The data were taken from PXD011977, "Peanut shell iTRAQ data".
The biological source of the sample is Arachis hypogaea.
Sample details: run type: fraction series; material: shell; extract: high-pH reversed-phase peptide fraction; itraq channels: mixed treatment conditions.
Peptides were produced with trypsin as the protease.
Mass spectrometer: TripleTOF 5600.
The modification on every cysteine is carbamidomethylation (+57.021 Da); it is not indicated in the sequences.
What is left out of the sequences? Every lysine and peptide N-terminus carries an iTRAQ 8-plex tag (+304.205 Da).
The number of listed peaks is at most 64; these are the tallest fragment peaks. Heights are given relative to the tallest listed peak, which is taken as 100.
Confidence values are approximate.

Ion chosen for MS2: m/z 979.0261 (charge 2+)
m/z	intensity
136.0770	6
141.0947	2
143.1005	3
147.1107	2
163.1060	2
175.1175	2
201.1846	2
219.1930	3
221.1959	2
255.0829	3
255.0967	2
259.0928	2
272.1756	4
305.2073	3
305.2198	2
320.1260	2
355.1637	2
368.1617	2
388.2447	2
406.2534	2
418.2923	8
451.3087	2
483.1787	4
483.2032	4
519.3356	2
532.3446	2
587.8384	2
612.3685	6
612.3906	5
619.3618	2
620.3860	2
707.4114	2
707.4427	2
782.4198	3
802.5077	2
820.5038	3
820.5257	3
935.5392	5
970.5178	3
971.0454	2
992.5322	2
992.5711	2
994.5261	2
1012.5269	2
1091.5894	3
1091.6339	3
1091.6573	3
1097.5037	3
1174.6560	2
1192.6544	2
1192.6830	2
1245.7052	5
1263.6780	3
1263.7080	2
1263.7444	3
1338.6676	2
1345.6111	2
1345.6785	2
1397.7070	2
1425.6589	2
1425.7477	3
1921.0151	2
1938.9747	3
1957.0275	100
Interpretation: INSYTEFADNILPR
Assignment confidence: firm, 99%
PTMs: only the fixed ones
Mass error: +6.0 ppm
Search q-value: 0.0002
Source protein: 1,4-alpha-glucan-branching enzyme 1, chloroplastic/amyloplastic (Ahy_A08g037742, A0A445BRM6)
Organism: Arachis hypogaea
Order taken from the database: T5-E6, F7-D9, N10-L12
Annotated peaks: 136.0770 = imm(Y), 175.1175 = y1, 272.1756 = y2, 418.2923 = b1, 532.3446 = b2, 612.3906 = y5, 619.3618 = b3, 782.4198 = b4, 970.5178 = prec-17^2, 994.5261 = b6-18, 1012.5269 = b6, 1338.6676 = y11, 1345.6785 = b9, 1957.0275 = prec